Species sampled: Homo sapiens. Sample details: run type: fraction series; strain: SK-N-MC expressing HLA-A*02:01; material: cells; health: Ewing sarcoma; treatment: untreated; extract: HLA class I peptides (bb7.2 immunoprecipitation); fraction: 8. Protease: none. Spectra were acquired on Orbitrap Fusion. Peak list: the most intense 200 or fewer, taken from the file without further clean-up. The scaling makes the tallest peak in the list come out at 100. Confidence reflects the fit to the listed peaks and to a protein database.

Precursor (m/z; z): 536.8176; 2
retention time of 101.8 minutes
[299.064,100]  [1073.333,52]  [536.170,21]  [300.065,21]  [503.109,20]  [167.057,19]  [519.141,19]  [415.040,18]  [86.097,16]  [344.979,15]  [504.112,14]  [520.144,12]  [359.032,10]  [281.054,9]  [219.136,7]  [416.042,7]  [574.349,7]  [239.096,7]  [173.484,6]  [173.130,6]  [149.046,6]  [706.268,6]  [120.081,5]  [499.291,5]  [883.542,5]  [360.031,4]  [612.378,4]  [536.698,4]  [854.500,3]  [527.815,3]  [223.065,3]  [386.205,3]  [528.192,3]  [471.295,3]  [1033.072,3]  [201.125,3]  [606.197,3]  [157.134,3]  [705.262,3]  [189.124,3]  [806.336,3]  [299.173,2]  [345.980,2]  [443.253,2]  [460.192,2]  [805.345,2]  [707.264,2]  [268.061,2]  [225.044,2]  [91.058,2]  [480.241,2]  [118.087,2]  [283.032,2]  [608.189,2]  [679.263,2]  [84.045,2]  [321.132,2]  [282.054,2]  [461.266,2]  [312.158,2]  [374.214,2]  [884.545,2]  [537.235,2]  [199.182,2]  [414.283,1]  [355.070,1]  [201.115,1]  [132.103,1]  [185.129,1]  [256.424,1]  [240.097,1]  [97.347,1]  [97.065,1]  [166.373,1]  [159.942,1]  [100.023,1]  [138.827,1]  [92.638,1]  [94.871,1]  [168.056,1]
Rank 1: SLQGIILETV (prob. 98%)
PTMs: none
Calculated mass: 1071.6176 Da
Share of listed intensity explained: 13%
Cleavages seen: 6 of 9
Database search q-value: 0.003
Protein match: Histone H4 transcription factor (HINFP, Q9BQA5)
Taxon: Homo sapiens
Precursor neutral mass: 1071.621 Da
Order not fixed by the main ion series: S1-L2, Q3-G4, L7-E8
Fragment matches: 86.097: L/I immonium | 219.136: y2 | 574.349: y5 | 173.130: a2 | 499.291: b5 | 612.378: b6 | 854.500: b8 | 527.815: parent-H2O(2+) | 386.205: b4 | 471.295: a5 | 201.125: b2 | 443.253: y4-H2O | 118.087: y1 | 84.045: E-H2O immonium | 461.266: y4 | 312.158: b3-NH3